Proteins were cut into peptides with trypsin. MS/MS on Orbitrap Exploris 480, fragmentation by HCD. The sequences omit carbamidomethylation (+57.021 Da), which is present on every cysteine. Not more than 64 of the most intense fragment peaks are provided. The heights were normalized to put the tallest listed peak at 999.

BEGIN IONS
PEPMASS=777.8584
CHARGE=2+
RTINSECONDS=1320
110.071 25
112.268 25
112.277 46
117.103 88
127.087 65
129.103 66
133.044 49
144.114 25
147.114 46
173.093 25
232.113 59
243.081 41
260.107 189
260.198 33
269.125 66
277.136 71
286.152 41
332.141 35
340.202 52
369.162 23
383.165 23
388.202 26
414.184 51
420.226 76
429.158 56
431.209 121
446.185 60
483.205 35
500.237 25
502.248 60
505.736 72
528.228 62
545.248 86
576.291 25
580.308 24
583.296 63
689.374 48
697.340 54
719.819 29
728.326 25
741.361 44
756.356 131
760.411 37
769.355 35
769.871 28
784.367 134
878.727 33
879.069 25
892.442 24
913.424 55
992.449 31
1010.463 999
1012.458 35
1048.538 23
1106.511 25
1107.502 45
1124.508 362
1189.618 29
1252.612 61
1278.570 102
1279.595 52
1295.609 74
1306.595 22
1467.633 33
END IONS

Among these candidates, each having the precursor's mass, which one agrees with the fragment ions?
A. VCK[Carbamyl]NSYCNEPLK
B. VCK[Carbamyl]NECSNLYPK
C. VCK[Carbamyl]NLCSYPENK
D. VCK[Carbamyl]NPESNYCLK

It's D: VCK[Carbamyl]NPESNYCLK. Matched b and y ions by option: 10 for A, 9 for B, 9 for C and 15 for D.

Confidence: 0.90
Interpreted peaks:
y1+ +K	147.114
y2+ +L	260.198
y3+ +C	420.226
y4+ +Y	583.296
y5+ +N	697.340
y6+ +S	784.367
y7+ +E	913.424
y8+ +P	1010.463
y8++	505.736
y9+ +N	1124.508
y10+ +K[Carbamyl]	1295.609
y11++ +C	728.326
b2+ +VC	260.107
b3+ +K[Carbamyl]	431.209
b4+ +N	545.248
y1-H2O+	129.103
y8-H2O+	992.449
y9-H2O+	1106.511
y10-NH3+	1278.570
y11-NH3++	719.819
b3-NH3+	414.184
b4-NH3+	528.228
a2+	232.113
prec-NH3++	769.355
internal K[Carbamyl]N	286.152
internal CK[Carbamyl]	332.141
internal CK[Carbamyl]N	446.185
immonium C(cam)	133.044